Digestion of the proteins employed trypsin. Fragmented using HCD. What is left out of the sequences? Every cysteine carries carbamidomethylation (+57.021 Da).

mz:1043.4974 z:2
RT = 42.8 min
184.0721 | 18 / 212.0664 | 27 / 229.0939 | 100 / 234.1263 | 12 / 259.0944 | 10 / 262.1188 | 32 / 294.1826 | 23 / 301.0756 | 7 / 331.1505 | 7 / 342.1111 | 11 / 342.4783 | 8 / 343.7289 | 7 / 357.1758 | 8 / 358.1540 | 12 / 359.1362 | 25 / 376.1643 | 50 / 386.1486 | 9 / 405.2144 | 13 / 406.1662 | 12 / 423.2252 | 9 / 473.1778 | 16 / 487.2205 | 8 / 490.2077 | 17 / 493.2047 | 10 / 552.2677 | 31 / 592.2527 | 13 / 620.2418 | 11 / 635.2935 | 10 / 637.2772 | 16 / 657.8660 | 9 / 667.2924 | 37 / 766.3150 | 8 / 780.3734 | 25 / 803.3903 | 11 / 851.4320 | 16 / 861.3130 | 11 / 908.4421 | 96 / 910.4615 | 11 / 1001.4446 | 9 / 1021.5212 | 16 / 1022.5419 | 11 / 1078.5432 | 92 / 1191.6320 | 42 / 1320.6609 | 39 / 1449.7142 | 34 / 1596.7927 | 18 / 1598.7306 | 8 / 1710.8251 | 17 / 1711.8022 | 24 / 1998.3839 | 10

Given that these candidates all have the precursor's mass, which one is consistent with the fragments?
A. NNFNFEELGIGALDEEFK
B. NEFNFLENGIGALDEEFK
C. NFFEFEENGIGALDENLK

Selected: A, NNFNFEELGIGALDEEFK. How many b and y ions match? 18 for A, 8 for B and 1 for C.

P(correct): 99%
Ions assigned:
ion	m/z
y2	294.18
y3	423.23
y4	552.27
y5	667.29
y6	780.37
y8	908.44
y9	1021.52
y10	1078.54
y11	1191.63
y12	1320.66
y13	1449.71
y14	1596.79
y15	1710.83
b2	229.09
b3	376.16
b4	490.21
b5	637.28
b6	766.32
y3-H2O	405.21
b2-NH3	212.07
b3-H2O	358.15
b3-NH3	359.14
b4-NH3	473.18
b5-NH3	620.24
internal NF-CO	234.13
internal EE	259.09
internal NF	262.12
internal GALD	357.18